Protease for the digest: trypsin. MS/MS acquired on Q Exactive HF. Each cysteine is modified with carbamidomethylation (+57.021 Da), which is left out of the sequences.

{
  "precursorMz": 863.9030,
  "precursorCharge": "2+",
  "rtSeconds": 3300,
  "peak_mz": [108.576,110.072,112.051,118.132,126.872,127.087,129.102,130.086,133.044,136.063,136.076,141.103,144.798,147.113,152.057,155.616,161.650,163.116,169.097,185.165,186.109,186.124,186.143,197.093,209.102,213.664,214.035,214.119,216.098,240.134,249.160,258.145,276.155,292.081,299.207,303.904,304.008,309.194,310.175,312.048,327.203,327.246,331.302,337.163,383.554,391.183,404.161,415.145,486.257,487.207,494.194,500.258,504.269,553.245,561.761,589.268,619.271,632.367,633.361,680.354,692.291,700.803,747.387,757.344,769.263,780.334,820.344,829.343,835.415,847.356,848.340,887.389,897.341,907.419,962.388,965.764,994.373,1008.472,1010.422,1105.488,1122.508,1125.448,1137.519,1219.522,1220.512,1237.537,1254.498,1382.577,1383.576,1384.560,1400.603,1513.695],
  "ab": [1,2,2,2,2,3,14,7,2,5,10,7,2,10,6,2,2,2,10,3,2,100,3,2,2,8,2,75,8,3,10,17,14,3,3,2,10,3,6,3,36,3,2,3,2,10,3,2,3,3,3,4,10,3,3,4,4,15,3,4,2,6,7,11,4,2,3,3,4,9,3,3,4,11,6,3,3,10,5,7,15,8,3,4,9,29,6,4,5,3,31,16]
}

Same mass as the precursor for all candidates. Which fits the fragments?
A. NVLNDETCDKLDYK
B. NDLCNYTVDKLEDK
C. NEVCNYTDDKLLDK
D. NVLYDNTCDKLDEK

The answer is D.

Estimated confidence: secure
Peak identities: 147.113 y1, 276.155 y2, 391.183 y3, 504.269 y4, 632.367 y5, 747.387 y6, 907.419 y7, 1008.472 y8, 1122.508 y9, 561.761 y9++, 1237.537 y10, 619.271 y10++, 1400.603 y11, 700.803 y11++, 1513.695 y12, 757.344 y12++, 214.119 b2, 327.203 b3, 129.102 y1-H2O, 130.086 y1-NH3, 258.145 y2-H2O, 486.257 y4-H2O, 1105.488 y9-NH3, 553.245 y9-NH3++, 1219.522 y10-H2O, 1220.512 y10-NH3, 1382.577 y11-H2O, 1383.576 y11-NH3, 692.291 y11-NH3++, 197.093 b2-NH3, 309.194 b3-H2O, 310.175 b3-NH3, 186.124 a2, 299.207 a3, 216.098 internal NT, 404.161 internal CDK, 133.044 imm(C(cam)), 136.076 imm(Y)